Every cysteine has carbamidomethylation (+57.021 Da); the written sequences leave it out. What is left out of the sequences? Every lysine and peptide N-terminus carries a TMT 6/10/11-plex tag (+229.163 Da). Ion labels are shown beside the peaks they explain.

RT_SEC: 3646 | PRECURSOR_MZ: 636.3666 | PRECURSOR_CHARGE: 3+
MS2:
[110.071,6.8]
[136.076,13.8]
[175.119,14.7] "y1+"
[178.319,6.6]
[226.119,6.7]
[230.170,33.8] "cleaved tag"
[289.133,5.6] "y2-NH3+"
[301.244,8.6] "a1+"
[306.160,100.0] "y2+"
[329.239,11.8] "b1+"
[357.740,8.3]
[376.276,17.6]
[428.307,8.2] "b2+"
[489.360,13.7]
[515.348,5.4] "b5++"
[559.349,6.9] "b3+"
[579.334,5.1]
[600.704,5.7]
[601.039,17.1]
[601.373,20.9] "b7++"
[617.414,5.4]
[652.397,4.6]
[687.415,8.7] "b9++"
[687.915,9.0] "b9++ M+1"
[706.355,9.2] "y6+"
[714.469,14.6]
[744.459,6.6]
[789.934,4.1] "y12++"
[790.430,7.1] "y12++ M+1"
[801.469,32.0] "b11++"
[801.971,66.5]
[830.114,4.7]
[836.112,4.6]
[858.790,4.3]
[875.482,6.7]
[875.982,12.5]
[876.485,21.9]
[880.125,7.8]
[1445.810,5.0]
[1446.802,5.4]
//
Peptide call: VVMLKGDTALDMR
Assignment confidence: very strong
Alternative assignments: n/a
Modified residues: only the fixed ones | Precursor error: -0.3 ppm | Bonds covered: 8 of 12 | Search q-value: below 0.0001 | Taxon: Homo sapiens | Measured neutral mass: 1906.078 Da | Residues the ladder does not order: L4-K5, G6-D7, T8-A9, L10-D11

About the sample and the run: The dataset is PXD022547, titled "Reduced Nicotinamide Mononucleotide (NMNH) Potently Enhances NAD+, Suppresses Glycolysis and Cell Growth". The sample was obtained from Homo sapiens. Conditions of this sample: material: cultured cells. The proteins were cleaved with trypsin. Instrument and fragmentation method: Orbitrap Fusion Lumos, HCD.